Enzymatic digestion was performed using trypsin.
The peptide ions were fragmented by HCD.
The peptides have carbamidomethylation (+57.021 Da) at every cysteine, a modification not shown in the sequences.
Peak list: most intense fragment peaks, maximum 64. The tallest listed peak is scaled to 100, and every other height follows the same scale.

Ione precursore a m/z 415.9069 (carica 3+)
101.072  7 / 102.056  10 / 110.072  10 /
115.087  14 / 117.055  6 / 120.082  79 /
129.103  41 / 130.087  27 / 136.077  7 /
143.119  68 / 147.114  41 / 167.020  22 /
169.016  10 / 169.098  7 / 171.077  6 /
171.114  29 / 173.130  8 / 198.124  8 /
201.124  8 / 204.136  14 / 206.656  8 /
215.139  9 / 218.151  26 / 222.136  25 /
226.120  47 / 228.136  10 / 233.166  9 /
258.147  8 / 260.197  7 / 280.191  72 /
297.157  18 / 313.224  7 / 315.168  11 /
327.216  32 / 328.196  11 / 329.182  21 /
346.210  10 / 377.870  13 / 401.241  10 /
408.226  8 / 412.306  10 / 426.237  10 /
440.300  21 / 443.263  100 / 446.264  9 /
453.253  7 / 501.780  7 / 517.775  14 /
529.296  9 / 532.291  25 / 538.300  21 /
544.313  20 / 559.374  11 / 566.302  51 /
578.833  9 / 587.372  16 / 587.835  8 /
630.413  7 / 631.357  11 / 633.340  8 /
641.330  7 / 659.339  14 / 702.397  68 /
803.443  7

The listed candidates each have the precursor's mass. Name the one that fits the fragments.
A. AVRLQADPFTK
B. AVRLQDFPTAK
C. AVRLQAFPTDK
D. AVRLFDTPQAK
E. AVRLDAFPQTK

Choose D, AVRLFDTPQAK. Count of matched b and y ions: 7 for A, 7 for B, 6 for C, 15 for D and 6 for E.

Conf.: firm
Identified fragments:
| m/z | ion |
|---|---|
| 443.263 | y4 |
| 120.082 | imm F |
| 143.119 | a2 |
| 702.397 | b6 |
| 226.120 | internal-PQ |
| 129.103 | y1-H2O |
| 147.114 | y1 |
| 327.216 | b3 |
| 171.114 | b2 |
| 130.087 | y1-NH3 |
| 218.151 | y2 |
| 532.291 | internal-RLFD |
| 222.136 | y4++ |
| 329.182 | y3-NH3 |
| 538.300 | y9++ |
| 440.300 | b4 |
| 544.313 | y5 |
| 297.157 | internal-PQA |
| 587.372 | b5 |
| 659.339 | y6 |
| 559.374 | a5 |
| 346.210 | y3 |
| 426.237 | y4-NH3 |
| 412.306 | a4 |
| 578.833 | y10-H2O++ |
| 529.296 | y9-H2O++ |
| 587.835 | y10++ |
| 198.124 | internal-PQ-CO |
| 201.124 | y2-NH3 |
| 803.443 | b7 |
| 641.330 | y6-H2O |
| 101.072 | imm Q |